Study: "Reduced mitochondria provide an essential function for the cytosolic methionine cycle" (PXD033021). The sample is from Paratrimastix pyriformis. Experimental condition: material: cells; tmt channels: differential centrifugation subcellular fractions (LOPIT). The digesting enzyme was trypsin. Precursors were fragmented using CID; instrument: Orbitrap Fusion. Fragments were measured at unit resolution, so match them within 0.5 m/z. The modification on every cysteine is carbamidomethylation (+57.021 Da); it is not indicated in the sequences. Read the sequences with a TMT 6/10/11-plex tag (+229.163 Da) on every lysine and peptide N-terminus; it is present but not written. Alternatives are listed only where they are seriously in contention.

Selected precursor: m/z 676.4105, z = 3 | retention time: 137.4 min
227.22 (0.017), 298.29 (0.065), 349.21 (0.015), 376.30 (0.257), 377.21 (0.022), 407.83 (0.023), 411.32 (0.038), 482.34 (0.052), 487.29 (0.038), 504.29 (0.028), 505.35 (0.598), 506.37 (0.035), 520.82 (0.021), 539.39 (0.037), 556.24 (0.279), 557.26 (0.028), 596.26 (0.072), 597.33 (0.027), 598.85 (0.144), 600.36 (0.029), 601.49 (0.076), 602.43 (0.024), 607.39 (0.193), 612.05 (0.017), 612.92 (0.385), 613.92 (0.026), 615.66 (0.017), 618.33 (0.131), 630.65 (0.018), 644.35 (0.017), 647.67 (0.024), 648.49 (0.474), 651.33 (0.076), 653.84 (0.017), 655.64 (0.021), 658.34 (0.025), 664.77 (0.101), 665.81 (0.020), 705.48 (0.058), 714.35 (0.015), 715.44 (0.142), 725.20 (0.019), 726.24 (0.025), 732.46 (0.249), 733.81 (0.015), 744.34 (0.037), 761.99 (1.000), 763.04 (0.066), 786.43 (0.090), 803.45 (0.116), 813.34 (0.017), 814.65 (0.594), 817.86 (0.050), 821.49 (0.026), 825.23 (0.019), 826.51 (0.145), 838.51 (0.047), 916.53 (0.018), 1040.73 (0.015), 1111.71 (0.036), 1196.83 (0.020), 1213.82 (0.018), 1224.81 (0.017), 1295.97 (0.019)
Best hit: LVTTAVPEALANLEK
ID confidence: 0.99
Formula: C86[13C]8H161N19[15N]2O27
Precursor error: +0.8 ppm
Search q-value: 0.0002
Protein match: KIF-binding protein (PAPYR_7301, A0ABQ8UHW1)
Order taken from the database: L1-A5, P7-E8
Identified fragments:
mz,ion
376.30,y1
505.35,y2
618.33,y3
732.46,y4
803.45,y5
607.39,y9²⁺
715.44,b5
814.65,b6
1040.73,b8
520.82,b8²⁺
1111.71,b9
556.24,b9²⁺
1224.81,b10
612.92,b10²⁺
648.49,b11²⁺
705.48,b12²⁺
761.99,b13²⁺
826.51,b14²⁺
487.29,y2-H2O
600.36,y3-H2O
786.43,y5-NH3
598.85,y9-NH3²⁺ or y9-H2O²⁺
377.21,y1+i
506.37,y2+i